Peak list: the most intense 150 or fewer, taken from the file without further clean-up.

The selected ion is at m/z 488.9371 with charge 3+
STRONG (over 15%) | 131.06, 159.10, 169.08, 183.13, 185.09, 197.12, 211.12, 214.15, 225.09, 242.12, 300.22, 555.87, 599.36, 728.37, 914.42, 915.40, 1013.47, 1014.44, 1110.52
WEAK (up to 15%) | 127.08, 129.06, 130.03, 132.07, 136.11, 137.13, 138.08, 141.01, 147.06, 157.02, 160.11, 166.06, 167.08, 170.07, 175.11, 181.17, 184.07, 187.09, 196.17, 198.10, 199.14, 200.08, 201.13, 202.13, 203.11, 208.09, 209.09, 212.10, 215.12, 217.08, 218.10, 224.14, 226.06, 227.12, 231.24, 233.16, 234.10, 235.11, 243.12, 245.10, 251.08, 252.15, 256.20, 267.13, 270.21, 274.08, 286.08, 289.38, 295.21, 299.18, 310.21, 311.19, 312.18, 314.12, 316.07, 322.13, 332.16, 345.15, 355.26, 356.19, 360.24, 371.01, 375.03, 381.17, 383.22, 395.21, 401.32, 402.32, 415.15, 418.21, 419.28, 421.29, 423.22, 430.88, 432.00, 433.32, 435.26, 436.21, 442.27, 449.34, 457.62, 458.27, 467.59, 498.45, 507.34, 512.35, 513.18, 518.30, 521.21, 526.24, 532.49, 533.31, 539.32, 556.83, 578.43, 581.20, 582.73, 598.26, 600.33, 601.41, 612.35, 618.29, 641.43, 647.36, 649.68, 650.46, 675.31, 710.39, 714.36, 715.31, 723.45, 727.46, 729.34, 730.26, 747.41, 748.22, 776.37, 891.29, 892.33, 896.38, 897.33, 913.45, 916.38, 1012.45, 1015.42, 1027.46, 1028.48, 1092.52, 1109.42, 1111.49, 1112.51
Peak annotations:
185.09 → y1
300.22 → y2
436.21 → y3
599.36 → y4
728.37 → y5
914.42 → y6
457.62 → y6^2
1013.47 → y7
1110.52 → y8
555.87 → y8^2
242.12 → b2
355.26 → b3
225.09 → b2-NH3
214.15 → a2
136.11 → Imm-Y
159.10 → Imm-W
600.33 → y4 13C
729.34 → y5 13C
915.40 → y6 13C
1014.44 → y7 13C
1111.49 → y8 13C
First choice: LQLPVWEYK(+8)DR(+10) [secure]
Modifications: a heavy SILAC label on K9 and a heavy SILAC label on R11 | Elemental formula: C56[13C]12H103N11[15N]6O18 | Error: +0.2 ppm | Intensity explained: 43% | From protein: ATP-dependent RNA helicase DHX15 (DHX15, O43143) | Protein's organism: Homo sapiens | Neutral mass: 1463.789 Da | Order taken from the database: L1-Q2

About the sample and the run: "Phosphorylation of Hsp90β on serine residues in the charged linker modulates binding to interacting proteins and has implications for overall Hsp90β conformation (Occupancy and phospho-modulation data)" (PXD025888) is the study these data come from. Species sampled: Homo sapiens. The mass spectrometer was Orbitrap Fusion. Fragment tolerance: 0.5 m/z.